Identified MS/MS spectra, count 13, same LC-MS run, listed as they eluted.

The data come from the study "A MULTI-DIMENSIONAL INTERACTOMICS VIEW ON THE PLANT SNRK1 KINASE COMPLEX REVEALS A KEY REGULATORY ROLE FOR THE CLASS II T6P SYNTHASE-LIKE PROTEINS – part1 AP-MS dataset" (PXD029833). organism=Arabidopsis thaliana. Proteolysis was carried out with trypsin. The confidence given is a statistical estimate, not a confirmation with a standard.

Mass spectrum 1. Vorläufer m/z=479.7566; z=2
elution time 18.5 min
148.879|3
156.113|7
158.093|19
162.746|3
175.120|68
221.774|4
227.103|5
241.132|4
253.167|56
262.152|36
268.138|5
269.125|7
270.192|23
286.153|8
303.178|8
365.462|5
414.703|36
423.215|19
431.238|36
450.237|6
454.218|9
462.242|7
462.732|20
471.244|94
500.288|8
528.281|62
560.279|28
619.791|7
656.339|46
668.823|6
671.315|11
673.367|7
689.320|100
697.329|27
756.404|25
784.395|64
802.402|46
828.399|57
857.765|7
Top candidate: IREEQQR - 90%
Elemental formula: C38H67N15O14
Intensity explained: 77%
Fragment matches:
m/z 158.093: y1-NH3
m/z 175.120: y1
m/z 253.167: b2-NH3
m/z 270.192: b2
m/z 286.153: y2-NH3
m/z 303.178: y2
m/z 414.703: y6-NH3^2
m/z 423.215: y6^2
m/z 431.238: y3
m/z 471.244: p-NH3^2
m/z 528.281: b4
m/z 560.279: y4
m/z 656.339: b5
m/z 671.315: y5-H2O
m/z 689.320: y5
m/z 756.404: a6
m/z 784.395: b6
m/z 828.399: y6-NH3

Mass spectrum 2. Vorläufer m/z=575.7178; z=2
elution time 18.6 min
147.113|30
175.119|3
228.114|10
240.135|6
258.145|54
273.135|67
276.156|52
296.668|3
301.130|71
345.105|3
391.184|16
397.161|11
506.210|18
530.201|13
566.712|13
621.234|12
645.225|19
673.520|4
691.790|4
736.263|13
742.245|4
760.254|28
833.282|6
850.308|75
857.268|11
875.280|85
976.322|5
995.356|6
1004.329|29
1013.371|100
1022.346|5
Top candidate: HYNDDDDEK - 99%
Elemental formula: C46H63N13O22
Intensity explained: 95%
Fragment matches:
m/z 147.113: y1
m/z 258.145: y2-H2O
m/z 273.135: a2
m/z 276.156: y2
m/z 301.130: b2
m/z 345.105: int NDD
m/z 391.184: y3
m/z 397.161: b3-H2O
m/z 506.210: y4
m/z 530.201: b4
m/z 566.712: p-H2O^2
m/z 621.234: y5
m/z 645.225: b5
m/z 736.263: y6
m/z 742.245: b6-H2O
m/z 760.254: b6
m/z 833.282: y7-NH3
m/z 850.308: y7
m/z 857.268: b7-H2O
m/z 875.280: b7
m/z 995.356: y8-H2O
m/z 1004.329: b8
m/z 1013.371: y8

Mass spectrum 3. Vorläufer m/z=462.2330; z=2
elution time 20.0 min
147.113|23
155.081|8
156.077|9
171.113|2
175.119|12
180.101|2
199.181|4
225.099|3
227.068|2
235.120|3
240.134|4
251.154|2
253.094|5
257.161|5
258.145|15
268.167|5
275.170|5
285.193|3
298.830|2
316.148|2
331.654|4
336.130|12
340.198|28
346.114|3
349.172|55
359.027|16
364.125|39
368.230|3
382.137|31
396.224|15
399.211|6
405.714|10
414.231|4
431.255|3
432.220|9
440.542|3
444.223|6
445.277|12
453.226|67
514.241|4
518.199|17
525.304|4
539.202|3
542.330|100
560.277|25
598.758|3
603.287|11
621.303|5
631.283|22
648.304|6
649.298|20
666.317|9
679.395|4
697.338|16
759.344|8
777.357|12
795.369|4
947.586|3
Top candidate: EDHPGLQK - 99%
Elemental formula: C39H62N12O14
Intensity explained: 64%
Fragment matches:
m/z 147.113: y1
m/z 155.081: int PG
m/z 171.113: int GL
m/z 225.099: int DH-CO
m/z 227.068: b2-H2O
m/z 235.120: int HP
m/z 253.094: int DH
m/z 257.161: y2-H2O
m/z 258.145: y2-NH3
m/z 268.167: int PGL
m/z 275.170: y2
m/z 316.148: b6-H2O^2
m/z 340.198: y6^2
m/z 364.125: b3-H2O
m/z 382.137: b3
m/z 396.224: int PGLQ
m/z 445.277: y4
m/z 453.226: p-H2O^2
m/z 518.199: b5-H2O
m/z 525.304: y5-NH3
m/z 542.330: y5
m/z 621.303: a6
m/z 631.283: b6-H2O
m/z 649.298: b6
m/z 679.395: y6
m/z 759.344: b7-H2O
m/z 777.357: b7

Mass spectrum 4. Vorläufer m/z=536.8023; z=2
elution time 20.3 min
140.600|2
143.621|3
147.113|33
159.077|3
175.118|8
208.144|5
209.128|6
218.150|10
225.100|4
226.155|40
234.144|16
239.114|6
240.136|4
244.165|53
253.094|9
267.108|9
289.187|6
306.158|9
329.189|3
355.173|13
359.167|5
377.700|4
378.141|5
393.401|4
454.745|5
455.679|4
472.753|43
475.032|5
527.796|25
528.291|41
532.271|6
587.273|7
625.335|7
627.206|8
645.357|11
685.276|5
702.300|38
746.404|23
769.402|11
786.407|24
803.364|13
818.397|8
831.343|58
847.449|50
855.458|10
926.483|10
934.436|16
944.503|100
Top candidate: KPTTLNEAAK - 99%
Elemental formula: C46H81N13O16
Intensity explained: 54%
Protein's organism: Arabidopsis thaliana
Fragment matches:
m/z 147.113: y1
m/z 208.144: b2-H2O
m/z 209.128: b2-NH3
m/z 218.150: y2
m/z 226.155: b2
m/z 289.187: y3
m/z 454.745: b9-H2O^2
m/z 472.753: y9^2
m/z 527.796: p-H2O^2
m/z 528.291: p-NH3^2
m/z 532.271: y5
m/z 645.357: y6
m/z 746.404: y7
m/z 847.449: y8
m/z 855.458: b8
m/z 926.483: b9
m/z 944.503: y9
Likely also present: RSDIDDEPK (2+), giving y2 244.165, b3 359.167, b5 587.273, b6 702.300, b7 831.343

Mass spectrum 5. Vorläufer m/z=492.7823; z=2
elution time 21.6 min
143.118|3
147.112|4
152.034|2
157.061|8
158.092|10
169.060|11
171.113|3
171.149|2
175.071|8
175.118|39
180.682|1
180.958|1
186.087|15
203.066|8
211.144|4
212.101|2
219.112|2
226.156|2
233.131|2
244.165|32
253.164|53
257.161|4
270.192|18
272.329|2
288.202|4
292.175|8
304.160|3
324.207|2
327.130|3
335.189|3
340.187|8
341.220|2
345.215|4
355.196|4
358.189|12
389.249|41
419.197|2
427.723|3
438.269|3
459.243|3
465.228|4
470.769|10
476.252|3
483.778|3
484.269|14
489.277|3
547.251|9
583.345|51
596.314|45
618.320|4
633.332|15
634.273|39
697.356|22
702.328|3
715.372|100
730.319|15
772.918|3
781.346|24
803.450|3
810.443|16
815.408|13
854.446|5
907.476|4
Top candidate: IRPNDTIR - 98%
Elemental formula: C41H73N15O13
Intensity explained: 52%
Fragment matches:
m/z 158.092: y1-NH3
m/z 175.118: y1
m/z 212.101: int PN
m/z 253.164: b2-NH3
m/z 270.192: b2
m/z 288.202: y2
m/z 327.130: int PND
m/z 358.189: y6^2
m/z 389.249: y3
m/z 427.723: y7-NH3^2
m/z 483.778: p-H2O^2
m/z 484.269: p-NH3^2
m/z 596.314: b5
m/z 618.320: y5
m/z 697.356: b6
m/z 715.372: y6
m/z 810.443: b7
m/z 854.446: y7-NH3

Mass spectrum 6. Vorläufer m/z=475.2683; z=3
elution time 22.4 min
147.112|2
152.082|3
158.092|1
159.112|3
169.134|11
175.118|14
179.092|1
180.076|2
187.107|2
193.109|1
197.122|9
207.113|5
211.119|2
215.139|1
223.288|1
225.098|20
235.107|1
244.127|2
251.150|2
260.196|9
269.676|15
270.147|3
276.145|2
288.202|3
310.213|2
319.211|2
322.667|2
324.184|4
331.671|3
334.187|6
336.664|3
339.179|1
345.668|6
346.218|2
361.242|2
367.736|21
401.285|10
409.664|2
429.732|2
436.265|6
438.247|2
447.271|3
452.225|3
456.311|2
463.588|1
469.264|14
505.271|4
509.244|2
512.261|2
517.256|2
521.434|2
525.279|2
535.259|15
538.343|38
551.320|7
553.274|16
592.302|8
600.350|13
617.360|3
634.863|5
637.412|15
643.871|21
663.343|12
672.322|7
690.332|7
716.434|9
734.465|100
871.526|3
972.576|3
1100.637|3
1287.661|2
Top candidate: HSVGATHPVHLIR - 99%
Elemental formula: C63H102N22O16
Intensity explained: 75%
Fragment matches:
m/z 158.092: y1-NH3
m/z 159.112: int SV-CO
m/z 175.118: y1
m/z 187.107: int SV
m/z 225.098: b2
m/z 244.127: int SVG
m/z 251.150: int HL
m/z 269.676: y4^2
m/z 288.202: y2
m/z 319.211: y5^2
m/z 334.187: int HPV
m/z 336.664: b7-H2O^2
m/z 345.668: b7^2
m/z 367.736: y6^2
m/z 401.285: y3
m/z 436.265: y7^2
m/z 447.271: int PVHL
m/z 452.225: b5
m/z 469.264: p-H2O^3
m/z 512.261: b10^2
m/z 525.279: a6
m/z 535.259: b6-H2O
m/z 538.343: y4
m/z 553.274: b6
m/z 600.350: y11^2
m/z 634.863: y12-H2O^2
m/z 637.412: y5
m/z 643.871: y12^2
m/z 672.322: b7-H2O
m/z 690.332: b7
m/z 734.465: y6
m/z 871.526: y7
m/z 972.576: y8
m/z 1100.637: y10

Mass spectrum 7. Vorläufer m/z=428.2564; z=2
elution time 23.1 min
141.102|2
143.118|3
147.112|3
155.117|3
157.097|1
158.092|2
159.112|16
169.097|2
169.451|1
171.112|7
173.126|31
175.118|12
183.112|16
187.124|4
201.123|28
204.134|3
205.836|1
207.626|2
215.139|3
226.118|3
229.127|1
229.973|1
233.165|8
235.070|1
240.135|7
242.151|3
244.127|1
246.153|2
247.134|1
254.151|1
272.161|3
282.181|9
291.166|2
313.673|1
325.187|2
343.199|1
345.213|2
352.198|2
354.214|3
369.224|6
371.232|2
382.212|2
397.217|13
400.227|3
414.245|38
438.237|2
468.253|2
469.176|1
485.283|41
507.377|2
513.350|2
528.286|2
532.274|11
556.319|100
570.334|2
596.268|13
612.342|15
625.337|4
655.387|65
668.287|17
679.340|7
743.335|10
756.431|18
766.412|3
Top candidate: VTVAAPAAR - 99%
Elemental formula: C37H66N12O11
Intensity explained: 72%
Fragment matches:
m/z 141.102: int AP-CO
m/z 143.118: int VA-CO
m/z 158.092: y1-NH3
m/z 169.097: int AP
m/z 171.112: int VA
m/z 173.126: a2
m/z 175.118: y1
m/z 183.112: b2-H2O
m/z 201.123: b2
m/z 207.626: y4^2
m/z 229.127: y2-NH3
m/z 240.135: int AAP
m/z 242.151: int VAA
m/z 246.153: y2
m/z 254.151: int TVA-H2O
m/z 272.161: int TVA
m/z 282.181: b3-H2O
m/z 343.199: int TVAA
m/z 371.232: b4
m/z 397.217: y4-NH3
m/z 414.245: y4
m/z 468.253: y5-NH3
m/z 485.283: y5
m/z 556.319: y6
m/z 655.387: y7
m/z 756.431: y8

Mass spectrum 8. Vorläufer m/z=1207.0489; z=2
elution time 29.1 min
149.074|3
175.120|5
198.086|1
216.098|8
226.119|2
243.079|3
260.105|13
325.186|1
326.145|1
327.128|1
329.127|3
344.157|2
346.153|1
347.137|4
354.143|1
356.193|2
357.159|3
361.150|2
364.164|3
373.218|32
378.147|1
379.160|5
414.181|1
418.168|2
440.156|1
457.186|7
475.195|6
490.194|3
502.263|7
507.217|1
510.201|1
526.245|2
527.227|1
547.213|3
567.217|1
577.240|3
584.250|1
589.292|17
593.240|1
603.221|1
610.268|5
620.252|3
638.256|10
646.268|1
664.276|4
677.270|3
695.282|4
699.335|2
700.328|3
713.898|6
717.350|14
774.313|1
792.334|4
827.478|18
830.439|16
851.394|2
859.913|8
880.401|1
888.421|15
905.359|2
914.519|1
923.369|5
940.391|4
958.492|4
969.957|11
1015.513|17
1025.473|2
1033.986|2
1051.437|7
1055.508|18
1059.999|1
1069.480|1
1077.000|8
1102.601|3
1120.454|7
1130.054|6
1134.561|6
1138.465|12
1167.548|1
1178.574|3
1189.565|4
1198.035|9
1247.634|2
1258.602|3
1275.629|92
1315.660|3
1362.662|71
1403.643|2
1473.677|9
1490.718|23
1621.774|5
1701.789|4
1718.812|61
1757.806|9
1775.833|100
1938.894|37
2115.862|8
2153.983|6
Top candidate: MQSQYGPMQSPYGQLQSEPTR - 99%
Elemental formula: C102H157N29O35S2
Intensity explained: 81%
Fragment matches:
m/z 175.120: y1
m/z 198.086: int QS-H2O
m/z 216.098: int QS
m/z 243.079: b2-NH3
m/z 260.105: b2
m/z 326.145: int QSQ-H2O
m/z 329.127: b3-H2O
m/z 344.157: int QSQ
m/z 347.137: b3
m/z 356.193: y3-NH3
m/z 357.159: int PMQ
m/z 361.150: int SQY-H2O
m/z 373.218: y3
m/z 379.160: int SQY
m/z 414.181: int GPMQ
m/z 457.186: b4-H2O
m/z 475.195: b4
m/z 502.263: y4
m/z 507.217: int QSQY
m/z 589.292: y5
m/z 610.268: a5
m/z 620.252: b5-H2O
m/z 638.256: b5
m/z 677.270: b6-H2O
m/z 695.282: b6
m/z 699.335: y6-H2O
m/z 700.328: y6-NH3
m/z 717.350: y6
m/z 792.334: b7
m/z 830.439: y7
m/z 851.394: y15-NH3^2
m/z 859.913: y15^2
m/z 888.421: y16^2
m/z 905.359: b8-H2O
m/z 923.369: b8
m/z 958.492: y8
m/z 969.957: y17^2
m/z 1015.513: y9
m/z 1025.473: y18-NH3^2
m/z 1033.986: y18^2
m/z 1051.437: b9
m/z 1120.454: b10-H2O
m/z 1138.465: b10
m/z 1178.574: y10
m/z 1198.035: p-H2O^2
m/z 1258.602: y11-NH3
m/z 1275.629: y11
m/z 1362.662: y12
m/z 1490.718: y13
m/z 1701.789: y15-NH3
m/z 1718.812: y15
m/z 1775.833: y16
m/z 1938.894: y17
m/z 2153.983: y19

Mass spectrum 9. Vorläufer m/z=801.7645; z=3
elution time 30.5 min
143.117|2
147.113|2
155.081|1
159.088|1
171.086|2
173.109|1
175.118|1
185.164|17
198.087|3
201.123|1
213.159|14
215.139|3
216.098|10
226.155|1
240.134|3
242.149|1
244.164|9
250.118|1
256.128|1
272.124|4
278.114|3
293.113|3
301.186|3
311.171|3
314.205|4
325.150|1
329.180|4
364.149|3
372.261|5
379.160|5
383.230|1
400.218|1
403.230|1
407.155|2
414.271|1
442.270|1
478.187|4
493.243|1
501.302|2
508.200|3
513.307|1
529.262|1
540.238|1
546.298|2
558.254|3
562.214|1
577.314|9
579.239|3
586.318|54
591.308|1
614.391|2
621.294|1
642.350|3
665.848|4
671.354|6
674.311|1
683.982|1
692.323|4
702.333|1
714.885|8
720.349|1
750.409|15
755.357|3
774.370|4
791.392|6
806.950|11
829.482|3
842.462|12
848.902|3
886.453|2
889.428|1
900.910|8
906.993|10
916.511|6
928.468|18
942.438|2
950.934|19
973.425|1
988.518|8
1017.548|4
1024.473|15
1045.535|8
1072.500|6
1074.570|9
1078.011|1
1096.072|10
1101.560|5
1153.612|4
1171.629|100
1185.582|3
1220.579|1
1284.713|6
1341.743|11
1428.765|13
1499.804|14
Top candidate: VLTNYEAIASGLPGTSSQIEKPK - 99%
Elemental formula: C106H175N27O36
Intensity explained: 75%
Fragment matches:
m/z 147.113: y1
m/z 155.081: int PG
m/z 185.164: a2
m/z 198.087: int TN-H2O
m/z 213.159: b2
m/z 215.139: int LT
m/z 216.098: int TN
m/z 226.155: y2-H2O
m/z 242.149: y4-H2O^2
m/z 244.164: y2
m/z 250.118: int NY-CO
m/z 256.128: int PGT
m/z 278.114: int NY
m/z 293.113: int YE
m/z 311.171: int LTN-H2O
m/z 314.205: b3
m/z 329.180: int LTN
m/z 364.149: int YEA
m/z 372.261: y3
m/z 379.160: int TNY
m/z 407.155: int NYE
m/z 501.302: y4
m/z 508.200: int TNYE
m/z 558.254: int PGTSSQ
m/z 577.314: y11-H2O^2
m/z 586.318: y11^2
m/z 591.308: b5
m/z 614.391: y5
m/z 702.333: b6-H2O
m/z 714.885: y14^2
m/z 720.349: b6
m/z 750.409: y15^2
m/z 774.370: b7-NH3
m/z 791.392: b7
m/z 806.950: y16^2
m/z 829.482: y7
m/z 842.462: y17^2
m/z 886.453: b8-H2O
m/z 906.993: y18^2
m/z 916.511: y8
m/z 988.518: y19^2
m/z 1017.548: y9
m/z 1045.535: y20^2
m/z 1074.570: y10
m/z 1096.072: y21^2
m/z 1101.560: b11-H2O
m/z 1153.612: y11-H2O
m/z 1171.629: y11
m/z 1284.713: y12
m/z 1341.743: y13
m/z 1428.765: y14
m/z 1499.804: y15

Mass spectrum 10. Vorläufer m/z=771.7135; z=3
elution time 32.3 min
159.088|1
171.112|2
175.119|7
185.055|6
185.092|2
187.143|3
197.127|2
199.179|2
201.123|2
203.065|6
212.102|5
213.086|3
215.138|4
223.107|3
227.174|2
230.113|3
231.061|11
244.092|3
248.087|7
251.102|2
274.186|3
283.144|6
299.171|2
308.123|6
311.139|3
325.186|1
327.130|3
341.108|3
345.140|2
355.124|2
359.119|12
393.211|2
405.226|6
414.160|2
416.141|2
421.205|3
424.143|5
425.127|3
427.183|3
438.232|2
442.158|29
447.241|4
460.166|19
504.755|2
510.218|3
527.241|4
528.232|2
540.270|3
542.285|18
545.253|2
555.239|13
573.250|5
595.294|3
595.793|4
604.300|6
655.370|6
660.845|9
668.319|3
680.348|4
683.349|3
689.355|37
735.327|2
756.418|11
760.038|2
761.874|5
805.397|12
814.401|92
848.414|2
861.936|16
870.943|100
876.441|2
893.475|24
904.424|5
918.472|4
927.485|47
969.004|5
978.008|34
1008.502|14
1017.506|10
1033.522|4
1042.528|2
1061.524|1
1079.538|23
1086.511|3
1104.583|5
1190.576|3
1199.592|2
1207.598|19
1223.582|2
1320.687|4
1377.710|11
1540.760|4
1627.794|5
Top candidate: DDQTLLSYGLQADHTIHMVR - 99%
Elemental formula: C99H157N29O33S
Intensity explained: 88%
Fragment matches:
m/z 171.112: int GL
m/z 175.119: y1
m/z 187.143: int TL-CO
m/z 197.127: int TL-H2O
m/z 199.179: int LL-CO
m/z 201.123: int LS
m/z 203.065: a2
m/z 212.102: int QT-H2O
m/z 215.138: int TL
m/z 223.107: int SY-CO
m/z 227.174: int LL
m/z 230.113: int QT
m/z 231.061: b2
m/z 244.092: int DQ
m/z 251.102: int SY
m/z 274.186: y2
m/z 299.171: int GLQ
m/z 308.123: int SYG
m/z 327.130: int DQT-H2O
m/z 341.108: b3-H2O
m/z 345.140: int DQT
m/z 359.119: b3
m/z 405.226: y3
m/z 421.205: int LSYG
m/z 438.232: y7-H2O^2
m/z 442.158: b4-H2O
m/z 447.241: y7^2
m/z 460.166: b4
m/z 504.755: y8^2
m/z 540.270: y9^2
m/z 542.285: y4
m/z 545.253: a5
m/z 555.239: b5-H2O
m/z 573.250: b5
m/z 595.294: y10-H2O^2
m/z 595.793: y10-NH3^2
m/z 604.300: y10^2
m/z 655.370: y5
m/z 660.845: y11^2
m/z 668.319: b6-H2O
m/z 680.348: y12-H2O^2
m/z 689.355: y12^2
m/z 756.418: y6
m/z 761.874: y13-H2O^2
m/z 805.397: y14-H2O^2
m/z 814.401: y14^2
m/z 861.936: y15-H2O^2
m/z 870.943: y15^2
m/z 876.441: y7-NH3
m/z 893.475: y7
m/z 918.472: y16-H2O^2
m/z 927.485: y16^2
m/z 969.004: y17-H2O^2
m/z 978.008: y17^2
m/z 1008.502: y8
m/z 1033.522: y18-NH3^2
m/z 1061.524: y9-H2O
m/z 1079.538: y9
m/z 1190.576: y10-NH3
m/z 1207.598: y10
m/z 1320.687: y11
m/z 1377.710: y12
m/z 1540.760: y13
m/z 1627.794: y14

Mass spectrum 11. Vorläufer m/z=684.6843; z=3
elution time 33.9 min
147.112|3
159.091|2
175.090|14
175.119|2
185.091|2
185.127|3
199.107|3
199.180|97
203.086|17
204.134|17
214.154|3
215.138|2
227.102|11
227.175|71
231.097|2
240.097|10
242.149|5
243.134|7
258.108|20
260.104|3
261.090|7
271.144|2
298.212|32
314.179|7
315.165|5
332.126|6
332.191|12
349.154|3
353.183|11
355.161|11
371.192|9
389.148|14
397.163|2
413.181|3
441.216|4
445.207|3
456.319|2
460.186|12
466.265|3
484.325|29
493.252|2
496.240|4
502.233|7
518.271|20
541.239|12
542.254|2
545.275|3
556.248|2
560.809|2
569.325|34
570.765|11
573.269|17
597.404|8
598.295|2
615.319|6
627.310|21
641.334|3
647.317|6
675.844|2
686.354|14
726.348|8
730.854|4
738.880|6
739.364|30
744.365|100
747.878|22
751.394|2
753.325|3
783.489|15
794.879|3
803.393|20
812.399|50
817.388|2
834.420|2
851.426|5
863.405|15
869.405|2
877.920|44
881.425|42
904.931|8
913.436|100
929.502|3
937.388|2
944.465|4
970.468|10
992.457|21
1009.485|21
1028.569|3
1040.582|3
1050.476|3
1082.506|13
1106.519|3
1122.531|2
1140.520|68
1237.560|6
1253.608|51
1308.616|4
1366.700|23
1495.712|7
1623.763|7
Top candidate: LLAMEQLLMQHPEWQGK - 99%
Elemental formula: C92H146N24O25S2
Intensity explained: 80%
Fragment matches:
m/z 147.112: y1
m/z 159.091: immonium W
m/z 175.090: int AM-CO
m/z 185.127: int LA
m/z 199.107: int PE-CO
m/z 199.180: a2
m/z 203.086: int AM
m/z 204.134: y2
m/z 214.154: int QL-CO
m/z 227.102: int PE
m/z 227.175: b2
m/z 240.097: int EQ-H2O
m/z 242.149: int QL
m/z 258.108: int EQ
m/z 260.104: int MQ
m/z 261.090: int ME
m/z 298.212: b3
m/z 314.179: y3-H2O
m/z 315.165: y3-NH3
m/z 332.126: int AME
m/z 332.191: y3
m/z 353.183: int EQL-H2O
m/z 371.192: int EQL
m/z 389.148: int MEQ
m/z 397.163: int MQH
m/z 413.181: int PEW
m/z 441.216: y7^2
m/z 445.207: int LAME
m/z 460.186: int AMEQ
m/z 496.240: y8-H2O^2
m/z 502.233: int MEQL
m/z 518.271: y4
m/z 541.239: int PEWQ
m/z 570.765: y9^2
m/z 627.310: y10^2
m/z 647.317: y5
m/z 686.354: b6
m/z 738.880: y12-H2O^2
m/z 739.364: y12-NH3^2
m/z 744.365: y6
m/z 747.878: y12^2
m/z 803.393: y13-H2O^2
m/z 812.399: y13^2
m/z 869.405: y14-NH3^2
m/z 877.920: y14^2
m/z 881.425: y7
m/z 904.931: y15-NH3^2
m/z 913.436: y15^2
m/z 944.465: b16-H2O^2
m/z 992.457: y8-NH3
m/z 1009.485: y8
m/z 1140.520: y9
m/z 1253.608: y10
m/z 1366.700: y11

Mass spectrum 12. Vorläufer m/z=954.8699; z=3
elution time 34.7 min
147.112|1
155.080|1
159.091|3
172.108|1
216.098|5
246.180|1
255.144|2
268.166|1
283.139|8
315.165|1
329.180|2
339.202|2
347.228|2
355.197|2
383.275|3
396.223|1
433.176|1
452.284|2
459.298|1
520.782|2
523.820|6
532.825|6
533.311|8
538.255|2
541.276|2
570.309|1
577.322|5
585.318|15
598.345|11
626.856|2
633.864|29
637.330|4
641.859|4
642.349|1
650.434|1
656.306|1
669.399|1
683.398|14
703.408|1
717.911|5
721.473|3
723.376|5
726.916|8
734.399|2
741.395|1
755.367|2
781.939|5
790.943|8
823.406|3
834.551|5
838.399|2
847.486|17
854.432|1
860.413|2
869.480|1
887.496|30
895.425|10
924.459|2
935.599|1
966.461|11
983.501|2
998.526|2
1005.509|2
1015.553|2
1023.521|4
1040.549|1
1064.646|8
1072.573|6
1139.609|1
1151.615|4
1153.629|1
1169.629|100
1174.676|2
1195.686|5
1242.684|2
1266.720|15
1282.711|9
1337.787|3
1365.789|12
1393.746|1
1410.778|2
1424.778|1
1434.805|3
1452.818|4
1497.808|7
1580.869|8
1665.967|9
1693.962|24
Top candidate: ILRPGLAITEMAVSQLPGQPSAVWTVK - 99%
Elemental formula: C130H216N34O36S
Intensity explained: 85%
Fragment matches:
m/z 147.112: y1
m/z 155.080: int PG
m/z 159.091: immonium W
m/z 216.098: int SQ
m/z 246.180: y2
m/z 268.166: int PGL
m/z 283.139: int PGQ
m/z 315.165: int VSQ
m/z 329.180: int SQL
m/z 339.202: int QLP
m/z 347.228: y3
m/z 355.197: int PSAV
m/z 383.275: b3
m/z 396.223: int QLPG
m/z 433.176: int TEMA
m/z 452.284: int PGLAI
m/z 459.298: b9-H2O^2
m/z 523.820: b10-H2O^2
m/z 532.825: b10^2
m/z 533.311: y4
m/z 541.276: int PSAVW
m/z 585.318: y11^2
m/z 598.345: b11^2
m/z 633.864: b12^2
m/z 641.859: y12^2
m/z 650.434: b6
m/z 683.398: b13^2
m/z 703.408: y6
m/z 717.911: b14-H2O^2
m/z 721.473: b7
m/z 726.916: b14^2
m/z 781.939: b15-H2O^2
m/z 790.943: b15^2
m/z 834.551: b8
m/z 847.486: b16^2
m/z 869.480: y8-H2O
m/z 887.496: y8
m/z 935.599: b9
m/z 998.526: y9-NH3
m/z 1015.553: y9
m/z 1064.646: b10
m/z 1072.573: y10
m/z 1151.615: y11-H2O
m/z 1169.629: y11
m/z 1195.686: b11
m/z 1266.720: b12
m/z 1282.711: y12
m/z 1337.787: a13
m/z 1365.789: b13
m/z 1393.746: y13-NH3
m/z 1410.778: y13
m/z 1434.805: b14-H2O
m/z 1452.818: b14
m/z 1497.808: y14
m/z 1580.869: b15
m/z 1665.967: a16
m/z 1693.962: b16

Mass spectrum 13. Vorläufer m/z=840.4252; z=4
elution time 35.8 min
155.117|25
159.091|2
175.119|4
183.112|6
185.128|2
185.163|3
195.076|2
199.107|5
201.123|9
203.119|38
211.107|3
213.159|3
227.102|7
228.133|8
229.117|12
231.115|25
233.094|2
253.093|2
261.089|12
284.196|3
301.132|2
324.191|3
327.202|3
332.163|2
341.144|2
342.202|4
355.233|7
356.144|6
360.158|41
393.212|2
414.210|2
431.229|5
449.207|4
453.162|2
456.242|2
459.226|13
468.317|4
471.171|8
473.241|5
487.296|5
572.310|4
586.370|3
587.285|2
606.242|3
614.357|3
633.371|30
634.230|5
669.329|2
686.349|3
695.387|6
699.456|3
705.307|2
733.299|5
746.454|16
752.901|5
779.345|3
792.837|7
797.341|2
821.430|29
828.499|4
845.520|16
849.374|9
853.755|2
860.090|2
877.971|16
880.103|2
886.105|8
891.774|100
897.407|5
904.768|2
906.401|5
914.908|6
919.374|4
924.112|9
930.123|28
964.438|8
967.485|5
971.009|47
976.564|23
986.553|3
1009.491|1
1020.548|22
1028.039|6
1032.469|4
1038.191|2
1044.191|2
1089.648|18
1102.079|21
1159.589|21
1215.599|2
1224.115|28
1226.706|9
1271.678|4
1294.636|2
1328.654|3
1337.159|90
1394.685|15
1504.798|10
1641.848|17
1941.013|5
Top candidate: VMEVINPEEDYVWIHDYHLMVLPTFLR - 99%
Elemental formula: C157H232N36O42S2
Intensity explained: 78%
Fragment matches:
m/z 159.091: immonium W
m/z 175.119: y1
m/z 185.163: int VI-CO
m/z 199.107: int PT
m/z 201.123: int EV-CO
m/z 203.119: a2
m/z 211.107: int EV-H2O
m/z 213.159: int VI
m/z 227.102: int PE
m/z 228.133: int IN
m/z 229.117: int EV
m/z 231.115: b2
m/z 233.094: int ME-CO
m/z 253.093: int HD
m/z 261.089: int ME
m/z 324.191: int EVI-H2O
m/z 327.202: int VIN
m/z 332.163: a3
m/z 341.144: int NPE
m/z 342.202: int EVI
m/z 356.144: int PEE
m/z 360.158: b3
m/z 414.210: int YHL
m/z 431.229: a4
m/z 456.242: int EVIN
m/z 459.226: b4
m/z 471.171: int PEED
m/z 473.241: int MEVI
m/z 572.310: b5
m/z 633.371: y5
m/z 634.230: int PEEDY
m/z 669.329: b6-NH3
m/z 686.349: b6
m/z 695.387: y11^2
m/z 733.299: int PEEDYV
m/z 746.454: y6
m/z 752.901: y12^2
m/z 821.430: y13^2
m/z 828.499: y7-NH3
m/z 845.520: y7
m/z 877.971: y14^2
m/z 891.774: y21^3
m/z 967.485: y23^3
m/z 971.009: y15^2
m/z 976.564: y8
m/z 1020.548: y16^2
m/z 1089.648: y9
m/z 1102.079: y17^2
m/z 1159.589: y18^2
m/z 1215.599: y19-NH3^2
m/z 1224.115: y19^2
m/z 1226.706: y10
m/z 1328.654: y21-NH3^2
m/z 1337.159: y21^2
m/z 1504.798: y12
m/z 1641.848: y13
m/z 1941.013: y15